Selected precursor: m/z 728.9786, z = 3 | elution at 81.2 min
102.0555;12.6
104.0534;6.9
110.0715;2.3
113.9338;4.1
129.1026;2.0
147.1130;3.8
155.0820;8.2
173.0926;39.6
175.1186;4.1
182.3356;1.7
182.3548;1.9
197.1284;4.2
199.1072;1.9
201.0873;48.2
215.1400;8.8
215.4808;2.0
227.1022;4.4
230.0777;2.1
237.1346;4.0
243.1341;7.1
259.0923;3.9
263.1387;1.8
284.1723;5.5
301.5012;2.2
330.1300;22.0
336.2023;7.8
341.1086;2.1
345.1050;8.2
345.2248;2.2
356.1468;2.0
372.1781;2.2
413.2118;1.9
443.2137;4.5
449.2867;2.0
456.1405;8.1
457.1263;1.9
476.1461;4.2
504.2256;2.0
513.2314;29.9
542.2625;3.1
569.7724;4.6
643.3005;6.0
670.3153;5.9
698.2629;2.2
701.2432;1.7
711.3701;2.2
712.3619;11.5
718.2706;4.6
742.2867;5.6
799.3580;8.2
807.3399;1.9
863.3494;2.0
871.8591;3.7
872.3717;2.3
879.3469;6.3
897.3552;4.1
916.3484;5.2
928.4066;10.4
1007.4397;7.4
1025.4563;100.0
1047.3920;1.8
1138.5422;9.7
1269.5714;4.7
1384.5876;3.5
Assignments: 147.11 y1; 284.17 y2; 413.21 y3; 542.26 y4; 670.32 y5; 799.36 y6; 928.41 y7; 1025.46 y8; 513.23 y8++; 1138.54 y9; 569.77 y9++; 1269.57 y10; 1384.59 y11; 807.34 y13++; 871.86 y14++; 201.09 b2; 330.13 b3; 443.21 b4; 916.35 b8; 1047.39 b9; 129.10 y1-H2O; 1007.44 y8-H2O; 504.23 y8-H2O++; 863.35 y14-NH3++; 173.09 a2; 199.11 internal PE-CO; 215.14 internal EL-CO; 227.10 internal PE; 230.08 internal ND; 243.13 internal EL; 259.09 internal EE; 345.11 internal NDD; 356.15 internal PEE; 372.18 internal EEL; 476.15 internal NDDM; 742.29 internal PEEQEE; 102.06 imm(E); 104.05 imm(M); 110.07 imm(H)
Call: AEELENDDMLPEEQEEHK (confidence 0.99)
Mods: none
Chemical formula: C89H137N23O39S
Theoretical neutral mass: 2183.9165 Da
Explained intensity: 80%
Cleavages seen: 15 of 17
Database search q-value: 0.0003
From protein: E3 SUMO-protein ligase RanBP2 (LOC776067, A0A8V0YKW9)
Residues: 692-709
Species: Gallus gallus
Neutral mass: 2183.914 Da
Order not fixed by the main ion series: A1-E2, N6-D7

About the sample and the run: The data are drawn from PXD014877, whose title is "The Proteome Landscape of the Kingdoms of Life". Sample details: organism: Gallus gallus; fraction: high-pH fraction 7. Digestion of the proteins employed trypsin. Instrument: Q Exactive, HCD.